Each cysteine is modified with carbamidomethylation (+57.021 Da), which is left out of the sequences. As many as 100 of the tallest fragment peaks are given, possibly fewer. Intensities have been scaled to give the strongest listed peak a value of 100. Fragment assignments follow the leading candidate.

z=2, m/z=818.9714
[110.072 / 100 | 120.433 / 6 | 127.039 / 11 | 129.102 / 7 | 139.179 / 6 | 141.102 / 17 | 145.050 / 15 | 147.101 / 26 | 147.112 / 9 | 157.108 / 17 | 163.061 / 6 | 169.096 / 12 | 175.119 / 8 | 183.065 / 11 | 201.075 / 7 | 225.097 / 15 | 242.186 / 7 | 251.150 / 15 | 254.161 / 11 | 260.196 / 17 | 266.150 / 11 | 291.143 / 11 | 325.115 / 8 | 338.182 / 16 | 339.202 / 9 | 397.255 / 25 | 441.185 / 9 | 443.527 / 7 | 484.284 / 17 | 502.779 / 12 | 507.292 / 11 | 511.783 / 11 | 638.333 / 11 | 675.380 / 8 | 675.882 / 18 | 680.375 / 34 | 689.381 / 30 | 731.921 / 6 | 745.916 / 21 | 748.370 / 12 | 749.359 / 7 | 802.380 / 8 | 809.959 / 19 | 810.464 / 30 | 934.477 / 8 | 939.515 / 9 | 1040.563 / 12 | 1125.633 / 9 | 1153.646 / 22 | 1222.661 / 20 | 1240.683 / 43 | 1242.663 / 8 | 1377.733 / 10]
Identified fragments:
147.11	y1 +K
260.20	y2 +L
397.26	y3 +H
484.28	y4 +S
254.16	b2 +RP
939.52	b9
1040.56	b10 +T
1153.65	b11 +I
1240.68	b12 +S
1377.73	b13 +H
689.38	b13++
745.92	b14++ +L
129.10	y1-H2O
242.19	y2-H2O
731.92	y14-H2O++
511.78	b10-H2O++
1222.66	b12-H2O
680.38	b13-H2O++
809.96	p-H2O++
810.46	p-NH3++
225.10	int SH
251.15	int HL
338.18	int ISH
110.07	imm H
Candidate sequences:
#1 RPELALTGTTISHLK - 99%
Modifications: none; Error: -1.6 ppm; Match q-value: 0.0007; Residues whose order the peaks leave open: R1-P2, E3-T9

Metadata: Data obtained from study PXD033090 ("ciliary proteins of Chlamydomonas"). Species of origin: Chlamydomonas reinhardtii. Conditions of this sample: strain: 21gr (CC-1690, mt+); genotype: wild type; material: cilia. Protein cleavage by trypsin. Run on Q Exactive HF, fragmented with HCD.